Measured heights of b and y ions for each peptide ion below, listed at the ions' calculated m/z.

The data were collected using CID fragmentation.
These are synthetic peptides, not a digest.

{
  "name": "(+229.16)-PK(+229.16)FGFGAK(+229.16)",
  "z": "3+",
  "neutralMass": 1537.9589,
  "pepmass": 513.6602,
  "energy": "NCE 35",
  "peaks": [[188.642, 80, "y1^2"], [326.205, 20, "y4^2"], [342.744, 400, "b2^2"], [354.716, 30, "y5^2"], [376.276, 390, "y1"], [416.278, 680, "b3^2"], [428.250, 50, "y6^2"], [444.789, 1000, "b4^2"], [447.313, 220, "y2"], [518.323, 110, "b5^2"], [546.834, 430, "b6^2"], [582.352, 240, "b7^2"], [606.879, 210, "y7^2"], [651.403, 370, "y4"], [684.481, 320, "b2"], [708.424, 530, "y5"], [831.549, 30, "b3"], [855.493, 280, "y6"], [888.571, 50, "b4"], [1035.639, 30, "b5"], [1092.661, 20, "b6"], [1163.698, 40, "b7"], [1212.750, 10, "y7"]]
}

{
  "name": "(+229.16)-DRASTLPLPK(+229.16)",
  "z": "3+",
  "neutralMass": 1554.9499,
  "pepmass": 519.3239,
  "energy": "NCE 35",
  "peaks": [[237.168, 100, "y2^2"], [251.153, 20, "b2^2"], [330.187, 10, "b4^2"], [342.236, 40, "y4^2"], [345.197, 30, "b1"], [376.276, 80, "y1"], [380.711, 80, "b5^2"], [437.253, 290, "b6^2"], [473.328, 1000, "y2"], [485.780, 540, "b7^2"], [492.818, 20, "y7^2"], [501.298, 20, "b2"], [528.337, 220, "y8^2"], [542.322, 710, "b8^2"], [586.413, 50, "y3"], [590.848, 10, "b9^2"], [606.387, 30, "y9^2"], [683.465, 260, "y4"], [760.415, 20, "b5"], [796.549, 20, "y5"], [873.499, 130, "b6"], [1055.666, 10, "y8"], [1083.636, 50, "b8"]]
}

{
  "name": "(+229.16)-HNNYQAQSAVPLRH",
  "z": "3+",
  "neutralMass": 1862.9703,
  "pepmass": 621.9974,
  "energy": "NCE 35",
  "peaks": [[261.661, 53, "y4^2"], [298.161, 80, "b3^2"], [311.195, 27, "y5^2"], [312.178, 27, "y2"], [367.229, 80, "b1"], [379.693, 120, "b4^2"], [390.230, 13, "y7^2"], [425.262, 40, "y3"], [443.722, 493, "b5^2"], [454.259, 40, "y8^2"], [479.241, 427, "b6^2"], [481.272, 40, "b2"], [489.778, 93, "y9^2"], [522.315, 1000, "y4"], [543.270, 813, "b7^2"], [553.807, 53, "y10^2"], [586.786, 387, "b8^2"], [595.315, 160, "b3"], [635.339, 320, "y11^2"], [671.839, 267, "b10^2"], [692.420, 200, "y6"], [720.365, 27, "b11^2"], [758.378, 93, "b4"], [776.907, 13, "b12^2"], [779.452, 373, "y7"], [854.958, 533, "b13^2"], [886.437, 160, "b5"], [907.511, 147, "y8"], [957.474, 133, "b6"], [978.548, 80, "y9"], [1085.533, 27, "b7"], [1106.607, 13, "y10"], [1172.565, 13, "b8"]]
}

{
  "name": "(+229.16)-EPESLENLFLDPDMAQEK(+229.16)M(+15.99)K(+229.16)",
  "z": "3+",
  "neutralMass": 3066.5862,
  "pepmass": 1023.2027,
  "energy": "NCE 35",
  "peaks": [[359.213, 86, "b1"], [376.276, 86, "y1"], [569.339, 29, "y5^2"], [585.308, 57, "b3"], [670.378, 171, "y7^2"], [672.340, 57, "b4"], [776.417, 1000, "y9^2"], [785.424, 57, "b5"], [833.931, 57, "y10^2"], [890.473, 29, "y11^2"], [914.467, 86, "b6"], [964.007, 57, "y12^2"], [1028.510, 57, "b7"], [1077.571, 57, "y14^2"], [1141.594, 114, "b8"], [1142.092, 86, "y15^2"], [1242.150, 57, "y17^2"], [1288.662, 86, "b9"], [1346.666, 29, "b19^2"], [1355.198, 200, "y19^2"], [1401.746, 57, "b10"], [1516.773, 543, "b11"], [1551.828, 57, "y9"], [1728.853, 57, "b13"]]
}

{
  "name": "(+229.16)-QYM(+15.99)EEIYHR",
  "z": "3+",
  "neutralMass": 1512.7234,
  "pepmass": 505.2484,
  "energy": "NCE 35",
  "peaks": [[156.593, 20, "y2^2"], [175.119, 70, "y1"], [238.124, 80, "y3^2"], [294.666, 130, "y4^2"], [312.178, 190, "y2"], [358.229, 180, "b1"], [359.188, 150, "y5^2"], [423.709, 90, "y6^2"], [475.241, 1000, "y3"], [497.227, 230, "y7^2"], [521.292, 480, "b2"], [578.758, 10, "y8^2"], [588.325, 630, "y4"], [668.328, 340, "b3"], [670.313, 190, "b8^2"], [717.368, 240, "y5"], [797.370, 240, "b4"], [846.410, 180, "y6"], [926.413, 270, "b5"], [1039.497, 70, "b6"], [1202.560, 20, "b7"]]
}

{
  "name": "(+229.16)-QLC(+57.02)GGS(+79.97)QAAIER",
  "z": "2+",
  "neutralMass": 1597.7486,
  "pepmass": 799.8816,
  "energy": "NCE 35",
  "peaks": [[304.162, 210, "y2"], [344.193, 80, "y6^2"], [358.229, 460, "b1"], [417.246, 360, "y3"], [427.692, 40, "y7^2"], [471.313, 350, "b2"], [484.714, 60, "y9^2"], [488.283, 320, "y4"], [559.320, 490, "y5"], [564.729, 100, "y10^2"], [621.271, 120, "y11^2"], [631.344, 380, "b3"], [687.378, 1000, "y6"], [688.365, 570, "b4"], [854.377, 170, "y7"], [911.398, 70, "y8"], [912.385, 80, "b6"], [968.420, 180, "y9"], [1040.443, 110, "b7"], [1111.480, 680, "b8"], [1128.450, 120, "y10"], [1182.518, 240, "b9"], [1241.534, 330, "y11"], [1295.602, 310, "b10"], [1424.644, 260, "b11"]]
}

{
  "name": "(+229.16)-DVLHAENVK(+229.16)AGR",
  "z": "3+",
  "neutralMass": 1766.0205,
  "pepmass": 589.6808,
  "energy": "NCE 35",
  "peaks": [[175.119, 53, "y1"], [303.178, 18, "y3"], [345.197, 175, "b1"], [347.708, 123, "b4^2"], [380.256, 18, "y5^2"], [383.226, 18, "b5^2"], [437.277, 298, "y6^2"], [444.266, 88, "b2"], [447.748, 70, "b6^2"], [501.798, 53, "y7^2"], [504.769, 123, "b7^2"], [537.317, 877, "y8^2"], [554.303, 175, "b8^2"], [557.350, 1000, "b3"], [605.846, 105, "y9^2"], [660.435, 35, "y4"], [662.388, 140, "y10^2"], [694.409, 105, "b4"], [711.923, 175, "y11^2"], [732.932, 105, "b9^2"], [759.504, 35, "y5"], [765.446, 70, "b5"], [768.451, 70, "b10^2"], [796.962, 316, "b11^2"], [873.547, 35, "y6"], [894.488, 70, "b6"], [1002.589, 18, "y7"], [1073.626, 18, "y8"]]
}

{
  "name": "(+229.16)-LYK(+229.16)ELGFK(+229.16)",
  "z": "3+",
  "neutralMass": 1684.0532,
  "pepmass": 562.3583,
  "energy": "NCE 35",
  "peaks": [[188.642, 20, "y1^2"], [343.254, 184, "b1"], [376.276, 204, "y1"], [432.291, 224, "b3^2"], [496.813, 1000, "b4^2"], [506.318, 102, "b2"], [523.344, 163, "y2"], [580.366, 612, "y3"], [581.865, 326, "b6^2"], [590.379, 286, "y6^2"], [655.400, 224, "b7^2"], [671.910, 959, "y7^2"], [693.450, 449, "y4"], [822.492, 122, "y5"], [992.618, 20, "b4"]]
}

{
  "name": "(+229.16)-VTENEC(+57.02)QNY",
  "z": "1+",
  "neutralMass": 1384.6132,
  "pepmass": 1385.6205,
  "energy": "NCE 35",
  "peaks": [[430.286, 50, "b2"], [559.329, 220, "b3"], [584.213, 20, "y4"], [673.372, 240, "b4"], [802.414, 530, "b5"], [827.299, 20, "y6"], [962.445, 370, "b6"], [1057.389, 60, "y8"], [1090.504, 630, "b7"], [1204.547, 1000, "b8"]]
}

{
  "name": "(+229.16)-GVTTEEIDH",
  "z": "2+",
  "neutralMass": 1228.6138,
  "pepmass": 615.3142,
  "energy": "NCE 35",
  "peaks": [[271.104, 180, "y2"], [287.192, 20, "b1"], [372.164, 10, "y6^2"], [384.188, 80, "y3"], [386.260, 80, "b2"], [472.222, 30, "y8^2"], [487.308, 120, "b3"], [513.230, 100, "y4"], [588.355, 160, "b4"], [717.398, 210, "b5"], [743.321, 90, "y6"], [844.368, 640, "y7"], [846.441, 580, "b6"], [959.525, 440, "b7"], [1074.552, 1000, "b8"]]
}

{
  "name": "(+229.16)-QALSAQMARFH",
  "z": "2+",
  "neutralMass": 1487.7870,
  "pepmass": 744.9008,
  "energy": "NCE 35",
  "peaks": [[358.229, 364, "b1"], [429.266, 364, "b2"], [542.350, 364, "b3"], [593.832, 909, "b9^2"], [629.382, 273, "b4"], [661.324, 182, "y5"], [667.366, 1000, "b10^2"], [700.419, 182, "b5"], [789.382, 91, "y6"], [828.478, 273, "b6"], [860.420, 182, "y7"], [947.452, 455, "y8"], [959.518, 182, "b7"], [1030.555, 182, "b8"], [1060.536, 273, "y9"], [1131.573, 636, "y10"], [1333.725, 455, "b10"]]
}

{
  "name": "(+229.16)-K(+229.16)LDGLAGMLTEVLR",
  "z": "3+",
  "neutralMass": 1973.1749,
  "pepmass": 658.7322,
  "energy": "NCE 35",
  "peaks": [[288.203, 10, "y2"], [294.218, 40, "b1^2"], [350.760, 50, "b2^2"], [387.271, 100, "y3"], [408.273, 1000, "b3^2"], [431.247, 10, "y7^2"], [436.784, 190, "b4^2"], [493.326, 170, "b5^2"], [516.314, 40, "y4"], [528.845, 180, "b6^2"], [557.355, 330, "b7^2"], [580.329, 40, "y11^2"], [587.428, 100, "b1"], [617.362, 100, "y5"], [622.875, 300, "b8^2"], [637.842, 60, "y12^2"], [679.418, 230, "b9^2"], [694.384, 10, "y13^2"], [700.512, 10, "b2"], [729.941, 80, "b10^2"], [730.446, 170, "y6"], [794.463, 430, "b11^2"], [815.539, 50, "b3"], [843.997, 100, "b12^2"], [861.486, 60, "y7"], [872.561, 60, "b4"], [900.539, 130, "b13^2"], [918.508, 190, "y8"], [985.645, 20, "b5"], [989.545, 140, "y9"], [1102.629, 20, "y10"], [1113.703, 20, "b7"], [1159.650, 340, "y11"], [1274.677, 20, "y12"], [1387.761, 20, "y13"]]
}

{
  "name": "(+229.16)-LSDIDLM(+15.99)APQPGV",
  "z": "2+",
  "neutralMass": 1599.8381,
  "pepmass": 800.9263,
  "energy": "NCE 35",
  "peaks": [[272.160, 320, "y3"], [343.254, 40, "b1"], [497.272, 227, "y5"], [568.309, 187, "y6"], [658.397, 107, "b4"], [715.344, 67, "y7"], [773.424, 173, "b5"], [828.428, 13, "y8"], [886.508, 80, "b6"], [943.455, 67, "y9"], [1033.544, 267, "b7"], [1104.581, 600, "b8"], [1201.634, 13, "b9"], [1258.598, 13, "y12"], [1329.692, 1000, "b10"]]
}

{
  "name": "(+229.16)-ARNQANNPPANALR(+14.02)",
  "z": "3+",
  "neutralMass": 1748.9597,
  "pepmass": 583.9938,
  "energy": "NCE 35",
  "peaks": [[189.135, 140, "y1"], [229.158, 20, "b2^2"], [286.179, 100, "b3^2"], [301.207, 40, "b1"], [302.219, 90, "y2"], [328.198, 100, "y6^2"], [350.209, 50, "b4^2"], [373.256, 40, "y3"], [376.724, 430, "y7^2"], [385.727, 60, "b5^2"], [433.746, 60, "y8^2"], [442.749, 180, "b6^2"], [457.308, 40, "b2"], [487.299, 80, "y4"], [490.767, 60, "y9^2"], [499.770, 1000, "b7^2"], [526.286, 80, "y10^2"], [548.296, 410, "b8^2"], [558.336, 170, "y5"], [571.351, 140, "b3"], [596.823, 20, "b9^2"], [632.341, 60, "b10^2"], [647.337, 20, "y12^2"], [655.389, 430, "y6"], [689.363, 380, "b11^2"], [699.410, 20, "b4"], [724.881, 620, "b12^2"], [752.441, 830, "y7"], [770.447, 60, "b5"], [781.423, 470, "b13^2"], [866.484, 90, "y8"], [884.490, 80, "b6"], [980.527, 50, "y9"], [998.533, 150, "b7"], [1051.564, 10, "y10"]]
}